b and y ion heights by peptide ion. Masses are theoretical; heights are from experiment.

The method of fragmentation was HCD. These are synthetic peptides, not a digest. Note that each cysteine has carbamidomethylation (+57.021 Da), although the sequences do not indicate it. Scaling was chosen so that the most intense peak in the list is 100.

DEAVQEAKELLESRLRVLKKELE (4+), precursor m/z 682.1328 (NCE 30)
148.060	20 "y1"
245.077	61 "b2"
261.145	9 "y2"
316.114	48 "b3"
415.182	11 "b4"
457.621	8 "y11+++"
576.024	6 "y14+++"
623.334	2 "b16+++"
685.416	14 "y17+++"
685.928	3 "y11++"
728.430	26 "y18+++"
771.116	84 "y19+++"
804.139	58 "y20+++"
822.462	18 "b21+++"
827.818	100 "y21+++"
860.157	12 "b22+++"
863.533	4 "y14++"
1027.620	2 "y17++"

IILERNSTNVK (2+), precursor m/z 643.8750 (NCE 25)
147.113	76 "y1"
227.175	56 "b2"
246.181	35 "y2"
340.259	9 "b3"
360.224	18 "y3"
409.728	11 "y7++"
461.272	8 "y4"
469.302	5 "b4"
521.288	37 "b9++"
530.791	34 "y9++"
548.304	5 "y5"
570.822	39 "b10++"
587.333	38 "y10++"
625.403	9 "b5"
662.347	7 "y6"
739.446	7 "b6"
818.448	16 "y7"
826.478	10 "b7"
927.526	27 "b8"
947.490	13 "y8"
1041.569	89 "b9"
1060.575	77 "y9"
1140.637	100 "b10"

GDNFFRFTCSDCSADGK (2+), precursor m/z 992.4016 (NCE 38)
147.113	22 "y1"
173.056	6 "b2"
204.134	100 "y2"
287.099	13 "b3"
319.161	45 "y3"
390.198	17 "y4"
434.167	3 "b4"
477.230	18 "y5"
637.261	14 "y6"
737.337	16 "b6"
752.288	2 "y7"
839.320	4 "y8"
884.405	7 "b7"
985.453	9 "b8"
999.351	2 "y9"
1145.483	3 "b9"
1232.515	7 "b10"
1247.467	3 "y11"
1347.542	43 "b11"

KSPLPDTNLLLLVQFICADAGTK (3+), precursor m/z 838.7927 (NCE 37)
147.113	15 "y1"
157.097	6 "b3++"
248.160	8 "y2"
305.182	22 "y3"
376.219	68 "y4"
426.271	13 "b4"
491.246	35 "y5"
562.283	44 "y6"
596.850	8 "b11++"
722.314	100 "y7"
835.398	63 "y8"
853.441	9 "b8"
966.525	29 "b9"
982.466	61 "y9"
1079.609	31 "b10"
1110.525	28 "y10"
1192.694	25 "b11"
1209.593	19 "y11"
1322.677	11 "y12"

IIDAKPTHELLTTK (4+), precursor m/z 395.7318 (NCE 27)
147.113	19 "y1"
227.175	14 "b2"
248.160	17 "y2"
335.850	2 "b9+++"
342.202	15 "b3"
347.198	2 "y9+++"
349.208	26 "y3"
413.575	24 "y11+++"
421.243	21 "y7++"
438.751	3 "b8++"
451.917	51 "y12+++"
462.292	22 "y4"
471.766	8 "y8++"
489.612	79 "y13+++"
503.272	18 "b9++"
520.293	100 "y9++"
559.814	5 "b10++"
575.376	21 "y5"
584.340	21 "y10++"
619.859	24 "y11++"
677.372	68 "y12++"
704.419	24 "y6"
841.478	8 "y7"
942.525	3 "y8"
1039.578	31 "y9"

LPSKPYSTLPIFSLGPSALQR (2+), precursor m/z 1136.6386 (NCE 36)
175.119	21 "y1"
211.144	50 "b2"
298.176	25 "b3"
426.271	23 "b4"
671.383	9 "y6"
728.405	27 "y7"
841.489	11 "y8"
874.467	12 "b8"
875.480	7 "y16++"
928.521	15 "y9"
987.551	8 "b9"
1075.589	14 "y10"
1285.726	100 "y12"
1398.810	15 "y13"
1499.858	14 "y14"
1586.890	10 "y15"

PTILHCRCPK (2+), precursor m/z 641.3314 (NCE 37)
147.113	12 "y1"
199.108	65 "b2"
244.166	17 "y2"
312.192	38 "b3"
429.197	39 "y6++"
485.739	35 "y7++"
542.281	19 "y8++"
560.297	16 "y4"
592.805	20 "y9++"
720.328	68 "y5"
857.387	100 "y6"
970.471	71 "y7"
1083.555	29 "y8"
1184.603	16 "y9"

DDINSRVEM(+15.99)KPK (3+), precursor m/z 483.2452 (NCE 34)
147.113	6 "y1"
231.061	25 "b2"
244.166	43 "y2"
344.145	2 "b3"
372.261	3 "y3"
374.207	1 "y6++"
495.774	24 "y8++"
519.296	4 "y4"
552.795	100 "y9++"
609.337	58 "y10++"
648.339	2 "y5"
666.851	10 "y11++"
701.321	1 "b6"
747.407	4 "y6"

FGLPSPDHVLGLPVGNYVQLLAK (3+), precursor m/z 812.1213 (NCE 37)
147.113	31 "y1"
205.097	89 "b2"
218.150	44 "y2"
318.181	16 "b3"
331.234	37 "y3"
444.318	31 "y4"
502.266	4 "b5"
560.793	6 "b11++"
572.377	46 "y5"
601.351	30 "y11++"
671.445	50 "y6"
715.396	5 "b14++"
834.508	22 "y7"
851.405	24 "b8"
948.551	13 "y8"
950.473	21 "b9"
1005.573	100 "y9"
1063.557	13 "b10"
1104.641	32 "y10"
1115.633	6 "y21++"
1120.579	58 "b11"
1201.694	63 "y11"
1233.663	56 "b12"
1371.799	10 "y13"
1484.884	10 "y14"

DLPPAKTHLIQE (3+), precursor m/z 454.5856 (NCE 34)
148.060	100 "y1"
229.118	54 "b2"
276.119	36 "y2"
326.171	5 "b3"
389.203	8 "y3"
423.224	14 "b4"
434.748	2 "y7++"
470.267	2 "y8++"
487.277	8 "b9++"
502.287	4 "y4"
518.793	26 "y9++"
567.319	59 "y10++"
639.346	2 "y5"
740.394	3 "y6"
868.489	2 "y7"
939.526	3 "y8"
1036.579	12 "y9"

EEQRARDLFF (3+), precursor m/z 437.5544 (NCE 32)
166.086	62 "y1"
313.155	5 "y2"
385.699	7 "b6++"
443.212	100 "b7++"
499.754	21 "b8++"
526.785	8 "y8++"
573.289	13 "b9++"
591.307	5 "y9++"

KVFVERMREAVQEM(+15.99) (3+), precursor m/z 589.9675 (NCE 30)
166.053	52 "y1"
228.171	6 "b2"
295.096	7 "y2"
423.154	2 "y3"
523.800	1 "b8++"
583.276	3 "y9++"
588.321	4 "b9++"
623.840	8 "b10++"
647.798	2 "y10++"
673.374	16 "b11++"
697.332	11 "y11++"
737.403	45 "b12++"
770.866	100 "y12++"
801.925	51 "b13++"
820.400	65 "y13++"

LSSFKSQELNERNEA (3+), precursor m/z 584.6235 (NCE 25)
201.123	37 "b2"
219.098	1 "y2"
288.155	1 "b3"
333.140	1 "y3"
366.667	5 "y6++"
389.708	2 "b7++"
423.209	6 "y7++"
435.224	2 "b4"
454.230	12 "b8++"
489.242	9 "y4"
510.772	5 "b9++"
563.319	1 "b5"
567.793	3 "b10++"
618.284	16 "y5"
632.314	1 "b11++"
659.323	12 "y11++"
710.365	2 "b12++"
732.327	62 "y6"
732.857	17 "y12++"
767.386	14 "b13++"
776.374	100 "y13++"
778.409	4 "b7"
819.890	87 "y14++"
831.908	13 "b14++"
845.411	12 "y7"
907.452	26 "b8"
974.454	4 "y8"
1020.536	4 "b9"
1102.512	1 "y9"
1189.544	3 "y10"
1317.639	1 "y11"

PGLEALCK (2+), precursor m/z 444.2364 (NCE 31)
147.113	36 "y1"
155.081	50 "b2"
268.166	19 "b3"
307.143	43 "y2"
397.208	14 "b4"
420.228	15 "y3"
468.245	14 "b5"
491.265	26 "y4"
581.329	12 "b6"
620.307	26 "y5"
733.391	26 "y6"
790.413	100 "y7"